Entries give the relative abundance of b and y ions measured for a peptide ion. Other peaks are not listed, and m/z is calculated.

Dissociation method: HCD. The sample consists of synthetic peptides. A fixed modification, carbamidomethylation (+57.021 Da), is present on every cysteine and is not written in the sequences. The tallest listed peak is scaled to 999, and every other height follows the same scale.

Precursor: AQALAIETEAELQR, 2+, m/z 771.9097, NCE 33
175.119 | 143 (y1)
200.103 | 622 (b2)
271.140 | 817 (b3)
303.178 | 51 (y2)
384.224 | 150 (b4)
416.262 | 127 (y3)
455.261 | 153 (b5)
544.783 | 117 (y9 2+)
545.304 | 55 (y4)
568.345 | 26 (b6)
616.341 | 200 (y5)
697.388 | 12 (b7)
745.384 | 137 (y6)
846.432 | 464 (y7)
975.474 | 893 (y8)
1088.558 | 941 (y9)
1159.595 | 999 (y10)
1272.679 | 330 (y11)
1343.717 | 363 (y12)

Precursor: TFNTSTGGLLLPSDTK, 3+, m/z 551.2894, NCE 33
147.113 | 221 (y1)
248.160 | 297 (y2)
249.123 | 102 (b2)
274.140 | 73 (y5 2+)
363.166 | 73 (b3)
363.187 | 38 (y3)
450.219 | 85 (y4)
464.214 | 37 (b4)
547.272 | 999 (y5)
551.246 | 95 (b5)
645.351 | 38 (y13 2+)
660.356 | 273 (y6)
766.337 | 51 (b8)
773.440 | 102 (y7)
879.421 | 82 (b9)

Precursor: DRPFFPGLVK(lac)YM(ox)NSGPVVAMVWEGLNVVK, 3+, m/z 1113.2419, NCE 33
147.113 | 645 (y1)
173.128 | 586 (y3 2+)
246.181 | 607 (y2)
629.398 | 636 (y6)
663.325 | 999 (b5)
758.441 | 486 (y7)
944.520 | 499 (y8)
1029.552 | 671 (b9)
1229.668 | 840 (b10)
1245.666 | 647 (y11)
1597.877 | 411 (y15)

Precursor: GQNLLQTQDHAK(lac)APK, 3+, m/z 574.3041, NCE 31
147.113 | 171 (y1)
186.087 | 999 (b2)
244.166 | 735 (y2)
300.130 | 279 (b3)
315.203 | 267 (y3)
362.211 | 46 (y6 2+)
413.214 | 127 (b4)
483.754 | 13 (y8 2+)
515.319 | 58 (y4)
534.278 | 369 (y9 2+)
568.278 | 73 (b10 2+)
586.356 | 145 (y5)
598.307 | 165 (y10 2+)
654.849 | 285 (y11 2+)
711.391 | 70 (y12 2+)
723.415 | 125 (y6)
755.405 | 23 (b7)
768.412 | 284 (y13 2+)
838.442 | 121 (y7)
966.500 | 75 (y8)
1067.548 | 374 (y9)
1195.607 | 70 (y10)
1308.691 | 60 (y11)

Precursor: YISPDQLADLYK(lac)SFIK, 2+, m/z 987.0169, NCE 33
147.113 | 153 (y1)
260.197 | 120 (y2)
277.155 | 498 (b2)
364.187 | 253 (b3)
407.265 | 162 (y3)
494.297 | 442 (y4)
694.413 | 362 (y5)
704.325 | 27 (b6)
805.427 | 76 (y13 2+)
817.409 | 18 (b7)
848.943 | 29 (y14 2+)
857.477 | 428 (y6)
888.446 | 40 (b8)
970.561 | 387 (y7)
1003.473 | 55 (b9)
1085.588 | 573 (y8)
1116.557 | 33 (b10)
1156.625 | 999 (y9)
1269.709 | 460 (y10)
1397.767 | 110 (y11)
1512.794 | 200 (y12)
1609.847 | 216 (y13)
1696.879 | 131 (y14)

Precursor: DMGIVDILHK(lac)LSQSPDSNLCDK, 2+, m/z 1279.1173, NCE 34
147.113 | 618 (y1)
262.140 | 346 (y2)
304.096 | 999 (b3)
417.180 | 551 (b4)
516.249 | 496 (b5)
744.360 | 489 (b7)
1307.703 | 518 (b11)

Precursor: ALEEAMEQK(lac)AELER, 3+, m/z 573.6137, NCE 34
175.119 | 376 (y1)
185.128 | 555 (b2)
304.162 | 123 (y2)
314.171 | 96 (b3)
409.224 | 44 (y6 2+)
417.246 | 328 (y3)
443.214 | 80 (b4)
514.251 | 130 (b5)
537.775 | 13 (y8 2+)
546.288 | 478 (y4)
617.325 | 999 (y5)
645.291 | 70 (b6)
774.334 | 55 (b7)
817.441 | 397 (y6)
902.392 | 39 (b8)
945.500 | 170 (y7)
1074.543 | 151 (y8)
1205.583 | 71 (y9)
1276.620 | 50 (y10)

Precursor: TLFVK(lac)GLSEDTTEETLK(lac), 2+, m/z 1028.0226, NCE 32
215.139 | 999 (b2)
362.207 | 700 (b3)
461.276 | 128 (b4)
632.327 | 31 (b11 2+)
661.392 | 108 (b5)
691.351 | 34 (y5)
718.413 | 46 (b6)
792.399 | 9 (y6)
797.888 | 222 (y13 2+)
847.423 | 34 (y14 2+)
918.959 | 54 (b16 2+)
920.957 | 43 (y15 2+)
1137.516 | 137 (y9)
1162.599 | 21 (b10)
1224.548 | 679 (y10)
1337.632 | 172 (y11)
1394.653 | 994 (y12)
1594.769 | 273 (y13)
1693.838 | 46 (y14)
1723.827 | 13 (b15)
1840.906 | 17 (y15)

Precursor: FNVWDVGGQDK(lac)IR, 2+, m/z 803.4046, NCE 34
175.119 | 236 (y1)
262.119 | 999 (b2)
288.203 | 56 (y2)
361.187 | 165 (b3)
472.762 | 9 (y8 2+)
488.319 | 141 (y3)
547.266 | 27 (b4)
603.346 | 45 (y4)
662.293 | 34 (b5)
716.349 | 22 (b12 2+)
731.405 | 28 (y5)
761.362 | 12 (b6)
788.426 | 150 (y6)
845.448 | 748 (y7)
944.516 | 454 (y8)
1059.543 | 570 (y9)
1245.622 | 499 (y10)
1344.691 | 102 (y11)

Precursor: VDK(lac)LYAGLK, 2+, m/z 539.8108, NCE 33
147.113 | 354 (y1)
215.103 | 205 (b2)
260.197 | 80 (y2)
317.218 | 324 (y3)
388.255 | 471 (y4)
415.219 | 442 (b3)
432.763 | 125 (y7 2+)
490.277 | 45 (y8 2+)
528.303 | 34 (b4)
551.319 | 887 (y5)
664.403 | 954 (y6)
864.519 | 624 (y7)
979.546 | 999 (y8)